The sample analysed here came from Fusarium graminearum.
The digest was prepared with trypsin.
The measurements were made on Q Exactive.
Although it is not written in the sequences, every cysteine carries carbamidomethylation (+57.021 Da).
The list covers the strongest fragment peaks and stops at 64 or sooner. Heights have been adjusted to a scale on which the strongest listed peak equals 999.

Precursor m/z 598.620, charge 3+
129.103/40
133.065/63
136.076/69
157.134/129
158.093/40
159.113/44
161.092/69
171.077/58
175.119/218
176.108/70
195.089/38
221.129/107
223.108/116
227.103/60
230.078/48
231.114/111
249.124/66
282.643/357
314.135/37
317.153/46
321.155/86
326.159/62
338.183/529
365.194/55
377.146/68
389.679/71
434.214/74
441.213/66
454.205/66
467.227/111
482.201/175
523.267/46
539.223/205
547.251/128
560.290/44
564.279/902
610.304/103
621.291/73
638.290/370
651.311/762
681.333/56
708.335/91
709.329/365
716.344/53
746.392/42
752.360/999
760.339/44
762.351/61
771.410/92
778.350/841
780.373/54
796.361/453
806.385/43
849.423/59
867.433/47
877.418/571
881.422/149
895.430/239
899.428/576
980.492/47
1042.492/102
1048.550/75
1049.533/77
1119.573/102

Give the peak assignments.
175.119 y1, 338.183 y2, 467.227 y3, 564.279 y4, 282.643 y4²⁺, 651.311 y5, 326.159 y5²⁺, 752.360 y6, 899.428 y7, 482.201 b5, 539.223 b6, 638.290 b7, 709.329 b8, 796.361 b9, 895.430 b10, 1042.492 b11, 158.093 y1-NH3, 321.155 y2-NH3, 547.251 y4-NH3, 317.153 y5-H2O²⁺, 881.422 y7-H2O, 441.213 y7-H2O²⁺, 980.492 y8-H2O, 778.350 b9-H2O, 389.679 b9-H2O²⁺, 877.418 b10-H2O, 454.205 a5, 681.333 a8, 867.433 a10, 195.089 internal HG, 221.129 internal FT-CO, 227.103 internal PE, 231.114 internal FT-H2O, 249.124 internal FT, 314.135 internal SPE, 365.194 internal AHGV, 136.076 Imm-Y

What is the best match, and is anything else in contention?
#1 DGTAHGVASVFTSPEYR, probability 99%

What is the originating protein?
Uncharacterized protein (FUG_LOCUS337063, A0A2H3HLA7, Gibberella zeae), residues 104 to 120.

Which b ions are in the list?
b5, b6, b7, b8, b9, b10 and b11.